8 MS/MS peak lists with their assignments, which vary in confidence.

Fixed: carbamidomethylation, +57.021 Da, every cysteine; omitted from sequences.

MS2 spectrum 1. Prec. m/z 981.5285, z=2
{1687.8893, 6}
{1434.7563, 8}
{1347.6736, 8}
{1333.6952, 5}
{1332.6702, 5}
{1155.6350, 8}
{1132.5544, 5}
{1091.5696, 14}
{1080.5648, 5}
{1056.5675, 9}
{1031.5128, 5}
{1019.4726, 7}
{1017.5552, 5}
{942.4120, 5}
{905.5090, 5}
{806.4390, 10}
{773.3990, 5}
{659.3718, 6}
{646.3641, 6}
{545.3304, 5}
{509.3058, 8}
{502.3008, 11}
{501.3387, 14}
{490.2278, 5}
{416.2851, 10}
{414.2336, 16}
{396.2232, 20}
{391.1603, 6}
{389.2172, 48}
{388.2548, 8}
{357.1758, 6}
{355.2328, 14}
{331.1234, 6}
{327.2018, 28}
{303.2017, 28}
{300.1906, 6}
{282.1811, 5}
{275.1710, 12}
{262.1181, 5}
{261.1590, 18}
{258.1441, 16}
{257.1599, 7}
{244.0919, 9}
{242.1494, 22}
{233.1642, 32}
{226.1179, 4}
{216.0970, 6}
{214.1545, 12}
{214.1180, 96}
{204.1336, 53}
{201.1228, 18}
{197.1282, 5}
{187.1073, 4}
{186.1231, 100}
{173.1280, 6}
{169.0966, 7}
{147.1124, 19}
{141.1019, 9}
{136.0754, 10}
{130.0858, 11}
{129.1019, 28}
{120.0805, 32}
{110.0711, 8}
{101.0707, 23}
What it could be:
* NVLSLTNKGEVFNELVGK via the M+1 peak (highly likely)
Bond coverage: 13 of 17
Protein's organism: Homo sapiens
Ions assigned:
* 120.0805 = immonium F
* 129.1019 = y1-H2O
* 130.0858 = y1-NH3
* 147.1124 = y1
* 173.1280 = int(LS-CO)
* 186.1231 = a2
* 187.1073 = y2-NH3
* 201.1228 = int(LS)
* 204.1336 = y2
* 214.1180 = b2
* 216.0970 = int(TN)
* 244.0919 = int(NE)
* 262.1181 = int(FN)
* 282.1811 = int(VLS-H2O)
* 300.1906 = int(VLS)
* 303.2017 = y3
* 327.2018 = b3
* 357.1758 = int(NEL)
* 391.1603 = int(FNE)
* 396.2232 = b4-H2O
* 414.2336 = b4
* 416.2851 = y4
* 490.2278 = int(EVFN)
* 509.3058 = b5-H2O
* 545.3304 = y5
* 659.3718 = y6
* 773.3990 = b14^2
* 806.4390 = y7
* 905.5090 = y8
* 1056.5675 = b10
* 1091.5696 = y10
* 1155.6350 = b11
* 1434.7563 = y13

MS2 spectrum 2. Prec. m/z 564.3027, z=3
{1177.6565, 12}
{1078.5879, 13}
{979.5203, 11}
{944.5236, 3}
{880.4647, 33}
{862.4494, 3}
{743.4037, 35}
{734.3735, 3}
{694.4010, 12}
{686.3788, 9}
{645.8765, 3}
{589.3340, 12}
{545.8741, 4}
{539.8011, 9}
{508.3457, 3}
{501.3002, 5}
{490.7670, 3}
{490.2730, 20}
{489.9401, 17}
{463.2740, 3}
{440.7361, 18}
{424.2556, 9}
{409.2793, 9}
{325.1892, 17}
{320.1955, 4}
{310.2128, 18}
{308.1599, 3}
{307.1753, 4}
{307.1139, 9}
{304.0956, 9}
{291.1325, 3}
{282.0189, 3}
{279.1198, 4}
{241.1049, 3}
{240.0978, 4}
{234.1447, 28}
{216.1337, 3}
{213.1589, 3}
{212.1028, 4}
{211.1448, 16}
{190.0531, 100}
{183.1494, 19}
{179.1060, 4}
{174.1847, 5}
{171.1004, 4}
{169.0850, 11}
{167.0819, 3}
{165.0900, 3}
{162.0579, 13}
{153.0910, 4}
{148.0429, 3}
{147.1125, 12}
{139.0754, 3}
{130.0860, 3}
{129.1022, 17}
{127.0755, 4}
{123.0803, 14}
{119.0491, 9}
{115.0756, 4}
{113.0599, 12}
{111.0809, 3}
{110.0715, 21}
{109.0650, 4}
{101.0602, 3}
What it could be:
* [Acetyl]-M[Oxidation]NPIVVVHGGGAGPISK (almost certain)
Bond coverage: 12 of 16
Protein's organism: Homo sapiens
Ions assigned:
* 110.0715 = immonium H
* 129.1022 = y1-H2O
* 130.0860 = y1-NH3
* 147.1125 = y1
* 162.0579 = a1
* 183.1494 = int(PI-CO)
* 190.0531 = b1
* 211.1448 = int(PI)
* 212.1028 = int(NP)
* 213.1589 = int(IV)
* 216.1337 = y2-H2O
* 234.1447 = y2
* 240.0978 = b2-CH4SO
* 304.0956 = b2
* 310.2128 = int(PIV)
* 409.2793 = int(PIVV)
* 424.2556 = int(NPIV)
* 440.7361 = y10^2
* 463.2740 = y15^3
* 490.2730 = y11^2
* 501.3002 = y5
* 508.3457 = int(PIVVV)
* 539.8011 = y12^2
* 589.3340 = y13^2
* 645.8765 = y14^2
* 686.3788 = y8
* 694.4010 = y15^2
* 743.4037 = y9
* 862.4494 = y10-H2O
* 880.4647 = y10
* 979.5203 = y11
* 1078.5879 = y12
* 1177.6565 = y13

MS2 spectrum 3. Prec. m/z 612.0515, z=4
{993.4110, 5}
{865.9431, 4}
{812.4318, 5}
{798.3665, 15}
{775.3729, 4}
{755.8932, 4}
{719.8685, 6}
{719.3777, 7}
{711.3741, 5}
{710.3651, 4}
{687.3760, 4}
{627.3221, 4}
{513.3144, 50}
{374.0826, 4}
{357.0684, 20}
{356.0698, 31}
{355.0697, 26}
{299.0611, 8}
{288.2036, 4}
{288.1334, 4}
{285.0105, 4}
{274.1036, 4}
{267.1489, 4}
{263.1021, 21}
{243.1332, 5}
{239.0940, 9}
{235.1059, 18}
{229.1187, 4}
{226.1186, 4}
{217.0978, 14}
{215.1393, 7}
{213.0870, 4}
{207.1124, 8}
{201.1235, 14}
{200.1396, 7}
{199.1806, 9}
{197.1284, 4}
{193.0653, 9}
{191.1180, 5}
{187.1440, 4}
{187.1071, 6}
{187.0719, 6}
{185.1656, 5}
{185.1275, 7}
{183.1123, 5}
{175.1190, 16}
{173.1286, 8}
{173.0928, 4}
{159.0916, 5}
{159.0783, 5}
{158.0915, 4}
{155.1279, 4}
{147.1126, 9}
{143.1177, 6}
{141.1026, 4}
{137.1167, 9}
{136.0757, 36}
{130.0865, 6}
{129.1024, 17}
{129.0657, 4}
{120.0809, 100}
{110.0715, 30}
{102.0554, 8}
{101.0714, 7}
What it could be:
* FDASFFGVHPKQAHTM[Oxidation]DPQLR (highly likely)
Bond coverage: 6 of 20
Protein's organism: Homo sapiens
Ions assigned:
* 101.0714 = immonium Q
* 110.0715 = immonium H
* 120.0809 = immonium F
* 158.0915 = y1-NH3
* 175.1190 = y1
* 235.1059 = a2
* 263.1021 = b2
* 274.1036 = int(DAS)
* 288.2036 = y2
* 513.3144 = y4
* 710.3651 = y12-H2O^2
* 711.3741 = y6-CH4SO
* 775.3729 = y6
* 812.4318 = y7-CH4SO
* 865.9431 = y15^2

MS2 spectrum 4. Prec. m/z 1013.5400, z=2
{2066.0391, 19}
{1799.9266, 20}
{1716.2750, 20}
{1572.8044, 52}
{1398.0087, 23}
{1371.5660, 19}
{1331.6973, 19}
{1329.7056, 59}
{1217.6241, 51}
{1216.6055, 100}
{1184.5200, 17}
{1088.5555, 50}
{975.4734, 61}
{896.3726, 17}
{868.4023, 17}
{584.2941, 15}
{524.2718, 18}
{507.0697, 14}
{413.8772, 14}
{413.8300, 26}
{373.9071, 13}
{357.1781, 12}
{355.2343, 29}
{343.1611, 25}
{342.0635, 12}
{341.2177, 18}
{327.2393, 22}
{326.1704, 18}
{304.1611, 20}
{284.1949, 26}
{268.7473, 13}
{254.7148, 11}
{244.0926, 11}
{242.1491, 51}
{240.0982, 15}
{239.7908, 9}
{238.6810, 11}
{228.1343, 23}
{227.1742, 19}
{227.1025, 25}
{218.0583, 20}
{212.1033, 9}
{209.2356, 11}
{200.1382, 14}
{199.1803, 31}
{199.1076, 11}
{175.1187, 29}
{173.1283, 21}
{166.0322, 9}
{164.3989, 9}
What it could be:
* IIGAVDQIQLTQAQ[Deamidated]LEER (about even)
* IIGAVDQIQLTQ[Deamidated]AQLEER (about even)
These differ only in where the modification sits.
Protein's organism: Homo sapiens
Ions assigned for the first candidate:
* 175.1187 = y1
* 199.1803 = a2
* 227.1742 = b2
* 228.1343 = int(GAV)
* 242.1491 = int(QI)
* 244.0926 = int(DQ)
* 284.1949 = b3
* 304.1611 = y2
* 327.2393 = a4
* 341.2177 = int(IGAV)
* 343.1611 = int(VDQ)
* 355.2343 = b4
* 357.1781 = int(DQI)
* 975.4734 = y8
* 1088.5555 = y9
* 1216.6055 = y10
* 1329.7056 = y11
* 1572.8044 = y13
* 1799.9266 = y16

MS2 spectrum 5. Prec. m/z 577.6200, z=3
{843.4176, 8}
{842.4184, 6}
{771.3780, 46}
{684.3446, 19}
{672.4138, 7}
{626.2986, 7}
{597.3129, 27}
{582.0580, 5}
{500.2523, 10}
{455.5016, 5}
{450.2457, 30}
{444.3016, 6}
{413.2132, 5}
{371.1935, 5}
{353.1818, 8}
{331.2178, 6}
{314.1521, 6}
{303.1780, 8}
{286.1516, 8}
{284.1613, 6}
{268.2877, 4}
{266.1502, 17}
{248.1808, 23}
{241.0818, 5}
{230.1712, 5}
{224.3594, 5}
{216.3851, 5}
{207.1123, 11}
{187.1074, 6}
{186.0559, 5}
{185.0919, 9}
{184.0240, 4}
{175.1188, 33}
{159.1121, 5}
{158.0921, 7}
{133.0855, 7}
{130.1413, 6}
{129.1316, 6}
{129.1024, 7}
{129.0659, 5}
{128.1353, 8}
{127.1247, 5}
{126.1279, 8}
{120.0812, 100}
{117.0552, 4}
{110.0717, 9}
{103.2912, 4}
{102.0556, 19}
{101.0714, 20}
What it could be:
* FPSVSLQEASSFFQR via the M+1 peak (about even)
* FPSVSLQ[Deamidated]EASSFFQR (less likely)
The 1 Da shift has two readings: isotope or deamidation.
Protein's organism: Homo sapiens
Ions assigned for the first candidate:
* 101.0714 = immonium Q
* 102.0556 = immonium E
* 120.0812 = immonium F
* 158.0921 = y1-NH3
* 159.1121 = int(SV-CO)
* 175.1188 = y1
* 185.0919 = int(PS)
* 187.1074 = int(SV)
* 266.1502 = int(PSV-H2O)
* 284.1613 = int(PSV)
* 286.1516 = y2-NH3
* 303.1780 = y2
* 314.1521 = b3-H2O
* 353.1818 = int(LQE-H2O)
* 371.1935 = int(LQE)
* 413.2132 = b4-H2O
* 450.2457 = y3
* 500.2523 = b5-H2O
* 597.3129 = y4
* 684.3446 = y5
* 771.3780 = y6
* 842.4184 = y7
* 843.4176 = y7 isotope

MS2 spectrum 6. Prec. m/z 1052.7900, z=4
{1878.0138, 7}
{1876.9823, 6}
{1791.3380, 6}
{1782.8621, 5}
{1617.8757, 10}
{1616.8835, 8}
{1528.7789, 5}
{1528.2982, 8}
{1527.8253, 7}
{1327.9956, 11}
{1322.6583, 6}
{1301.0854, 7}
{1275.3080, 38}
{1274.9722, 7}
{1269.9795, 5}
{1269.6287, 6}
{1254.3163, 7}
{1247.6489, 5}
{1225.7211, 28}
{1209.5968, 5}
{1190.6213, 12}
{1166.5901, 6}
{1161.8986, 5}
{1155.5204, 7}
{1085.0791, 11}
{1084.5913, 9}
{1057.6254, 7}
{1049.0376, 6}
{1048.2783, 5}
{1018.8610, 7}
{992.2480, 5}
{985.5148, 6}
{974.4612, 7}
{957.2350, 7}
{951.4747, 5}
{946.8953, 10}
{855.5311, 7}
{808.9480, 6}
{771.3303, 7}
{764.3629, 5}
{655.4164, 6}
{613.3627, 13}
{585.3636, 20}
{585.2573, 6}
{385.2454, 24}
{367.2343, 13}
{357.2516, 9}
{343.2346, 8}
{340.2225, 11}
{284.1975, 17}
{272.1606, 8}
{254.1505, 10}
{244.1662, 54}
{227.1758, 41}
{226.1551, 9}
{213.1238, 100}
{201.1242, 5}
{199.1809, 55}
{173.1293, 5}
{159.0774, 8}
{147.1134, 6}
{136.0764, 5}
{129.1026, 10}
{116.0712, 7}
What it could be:
* LLGTPTEEQWPSM[Oxidation]TKLPDYKPYPMYPATTSLVNVVPK (highly likely)
Bond coverage: 13 of 36
Protein's organism: Homo sapiens
Ions assigned:
* 129.1026 = y1-H2O
* 136.0764 = immonium Y
* 147.1134 = y1
* 159.0774 = int(GT)
* 173.1293 = int(SL-CO)
* 199.1809 = a2
* 201.1242 = int(SL)
* 226.1551 = y2-H2O
* 227.1758 = b2
* 244.1662 = y2
* 254.1505 = int(LGT-H2O)
* 272.1606 = int(LGT)
* 284.1975 = b3
* 343.2346 = y3
* 357.2516 = a4
* 367.2343 = b4-H2O
* 385.2454 = b4
* 585.2573 = int(PTEEQ)
* 613.3627 = y12^2
* 655.4164 = y6
* 764.3629 = int(PDYKPY)
* 771.3303 = int(PTEEQW)
* 808.9480 = y15^2
* 855.5311 = y8
* 951.4747 = b9-H2O
* 1048.2783 = parent-H2O^4
* 1057.6254 = y10
* 1166.5901 = b20^2
* 1190.6213 = y21^2
* 1225.7211 = y12
* 1275.3080 = y33^3
* 1327.9956 = y35^3
* 1616.8835 = y15
* 1617.8757 = y15 isotope
* 1876.9823 = y17

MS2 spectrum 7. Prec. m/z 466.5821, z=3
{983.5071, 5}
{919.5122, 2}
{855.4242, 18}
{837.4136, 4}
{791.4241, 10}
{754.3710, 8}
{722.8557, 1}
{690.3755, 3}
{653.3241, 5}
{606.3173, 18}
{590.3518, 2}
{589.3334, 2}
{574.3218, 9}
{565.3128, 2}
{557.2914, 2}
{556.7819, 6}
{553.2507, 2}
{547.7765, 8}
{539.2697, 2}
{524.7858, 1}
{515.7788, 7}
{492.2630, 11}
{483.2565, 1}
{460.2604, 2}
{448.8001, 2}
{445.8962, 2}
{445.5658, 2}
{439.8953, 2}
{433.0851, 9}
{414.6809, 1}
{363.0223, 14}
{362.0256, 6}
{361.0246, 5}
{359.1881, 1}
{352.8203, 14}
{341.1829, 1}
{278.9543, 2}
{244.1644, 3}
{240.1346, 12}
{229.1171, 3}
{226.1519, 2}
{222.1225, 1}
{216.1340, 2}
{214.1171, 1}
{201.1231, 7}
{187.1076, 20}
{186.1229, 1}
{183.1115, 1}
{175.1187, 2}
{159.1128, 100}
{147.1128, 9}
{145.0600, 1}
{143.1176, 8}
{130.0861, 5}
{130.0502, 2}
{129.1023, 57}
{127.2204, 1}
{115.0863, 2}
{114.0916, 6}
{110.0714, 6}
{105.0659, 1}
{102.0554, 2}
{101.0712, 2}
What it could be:
* SVVEKTTSGM[Oxidation]SKK (almost certain)
Bond coverage: 7 of 12
Protein's organism: Homo sapiens
Ions assigned:
* 102.0554 = immonium E
* 129.1023 = y1-H2O
* 130.0861 = y1-NH3
* 145.0600 = int(SG)
* 147.1128 = y1
* 159.1128 = a2
* 187.1076 = b2
* 201.1231 = int(VE-CO)
* 216.1340 = int(SK)
* 229.1171 = int(VE)
* 460.2604 = y9-CH4SO^2
* 483.2565 = y9-H2O^2
* 492.2630 = y9^2
* 524.7858 = y10-CH4SO^2
* 547.7765 = y10-H2O^2
* 556.7819 = y10^2
* 574.3218 = y11-CH4SO^2
* 589.3334 = y6-CH4SO
* 606.3173 = y11^2
* 653.3241 = y6
* 690.3755 = y7-CH4SO
* 754.3710 = y7
* 791.4241 = y8-CH4SO
* 837.4136 = y8-H2O
* 855.4242 = y8
* 919.5122 = y9-CH4SO
* 983.5071 = y9

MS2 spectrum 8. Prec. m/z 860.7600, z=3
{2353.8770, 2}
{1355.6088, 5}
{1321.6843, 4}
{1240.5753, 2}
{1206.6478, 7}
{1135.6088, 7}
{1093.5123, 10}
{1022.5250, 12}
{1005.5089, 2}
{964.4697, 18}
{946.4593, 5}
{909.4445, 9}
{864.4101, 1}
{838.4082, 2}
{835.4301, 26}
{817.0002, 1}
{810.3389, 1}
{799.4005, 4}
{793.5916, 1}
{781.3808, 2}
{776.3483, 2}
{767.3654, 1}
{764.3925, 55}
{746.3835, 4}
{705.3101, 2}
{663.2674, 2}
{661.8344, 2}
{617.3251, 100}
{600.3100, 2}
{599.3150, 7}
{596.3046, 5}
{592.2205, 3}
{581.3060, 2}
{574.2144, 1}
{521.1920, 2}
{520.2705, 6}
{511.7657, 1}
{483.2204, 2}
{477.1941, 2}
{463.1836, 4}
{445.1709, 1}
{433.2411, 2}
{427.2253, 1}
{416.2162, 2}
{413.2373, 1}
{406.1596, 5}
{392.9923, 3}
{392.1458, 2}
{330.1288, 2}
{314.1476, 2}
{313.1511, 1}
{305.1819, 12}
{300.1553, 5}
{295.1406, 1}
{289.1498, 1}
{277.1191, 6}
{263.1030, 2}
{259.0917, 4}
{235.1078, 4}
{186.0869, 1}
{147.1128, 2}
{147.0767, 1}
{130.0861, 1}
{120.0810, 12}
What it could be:
* AAQTELGQQILADFEEAFPSQGTK via the M+1 peak (highly likely)
Bond coverage: 12 of 23
Protein's organism: Homo sapiens
Ions assigned:
* 120.0810 = immonium F
* 130.0861 = y1-NH3
* 147.1128 = y1
* 186.0869 = int(GQ)
* 235.1078 = int(DF-CO)
* 259.0917 = int(EE)
* 263.1030 = int(DF)
* 277.1191 = int(FE)
* 295.1406 = int(PSQ-H2O)
* 300.1553 = int(ELG)
* 305.1819 = y3
* 313.1511 = int(PSQ)
* 314.1476 = int(GQQ)
* 330.1288 = int(EEA)
* 392.1458 = int(DFE)
* 406.1596 = int(FEE)
* 413.2373 = int(ILAD)
* 416.2162 = y4-NH3
* 433.2411 = y4
* 463.1836 = int(ADFE)
* 477.1941 = int(FEEA)
* 483.2204 = b5-H2O
* 520.2705 = y5
* 596.3046 = b6-H2O
* 599.3150 = y6-H2O
* 617.3251 = y6
* 705.3101 = y13-NH3^2
* 746.3835 = y7-H2O
* 764.3925 = y7
* 781.3808 = b8-H2O
* 799.4005 = b8
* 835.4301 = y8
* 909.4445 = b9-H2O
* 946.4593 = y9-H2O
* 964.4697 = y9
* 1022.5250 = b10-H2O
* 1093.5123 = y10
* 1135.6088 = b11-H2O
* 1206.6478 = b12-H2O
* 1240.5753 = y11
* 1321.6843 = b13-H2O
* 1355.6088 = y12

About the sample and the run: Biological source: Homo sapiens. The peptides come from proteins digested with trypsin. Peptide fragmentation: HCD.